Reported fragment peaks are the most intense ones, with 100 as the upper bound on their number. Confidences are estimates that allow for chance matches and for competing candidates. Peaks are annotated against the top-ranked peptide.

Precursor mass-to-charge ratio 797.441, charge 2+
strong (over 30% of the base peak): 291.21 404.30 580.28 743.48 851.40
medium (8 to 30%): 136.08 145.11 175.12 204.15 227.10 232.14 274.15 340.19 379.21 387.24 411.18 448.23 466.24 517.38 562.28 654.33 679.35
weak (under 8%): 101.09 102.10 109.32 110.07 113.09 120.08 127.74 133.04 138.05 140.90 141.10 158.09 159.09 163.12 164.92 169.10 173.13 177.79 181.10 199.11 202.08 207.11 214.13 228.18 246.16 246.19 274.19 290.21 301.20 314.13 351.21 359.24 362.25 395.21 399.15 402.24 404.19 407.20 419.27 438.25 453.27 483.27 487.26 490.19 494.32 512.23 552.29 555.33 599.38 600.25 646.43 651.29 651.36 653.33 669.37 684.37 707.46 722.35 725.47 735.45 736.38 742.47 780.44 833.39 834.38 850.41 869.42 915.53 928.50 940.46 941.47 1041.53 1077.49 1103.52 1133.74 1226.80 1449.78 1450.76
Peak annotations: y5 743.48; y1 291.21; y2 404.30; b4 580.28; b7 851.40; b1 232.14; cleaved tag 145.11; y3 517.38; PE internal 227.10; PEI internal 340.19; b5 679.35; b3-H2O 448.23; b4-H2O 562.28; a1 204.15; b3 466.24; b2 379.21; y7 915.53; b9 1077.49; a2 351.21; b6 736.38; y5-H2O 725.47; b7-NH3 834.38; y4 646.43; PEII internal 453.27; a4 552.29; PE-CO internal 199.11; a5 651.36; y1-NH3 274.19; Imm-F 120.08; GDPE internal 399.15; SN internal 202.08; a3 438.25; b7-H2O 833.39
Putative peptide: [iTRAQ4plex]-SFSNVGDPEIIK[iTRAQ4plex]
How sure: 0.99
Modified residues: an iTRAQ 4-plex tag on the N-terminus and an iTRAQ 4-plex tag on K12
Formula: C66[13C]6H116N16[15N]2O22
Explained intensity: 64%
Backbone bonds with an ion: 11 of 11
Protein: Nardilysin (Nrdc, Q8BHG1)
Protein's organism: Mus musculus
Neutral mass: 1592.867 Da

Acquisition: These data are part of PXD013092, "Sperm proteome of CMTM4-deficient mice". Sampled organism(s): Mus musculus. Sample conditions: material: sperm; itraq mix: Cmtm4 knockout and wild type. The protease used was trypsin. Measurements were performed with Q Exactive as the instrument.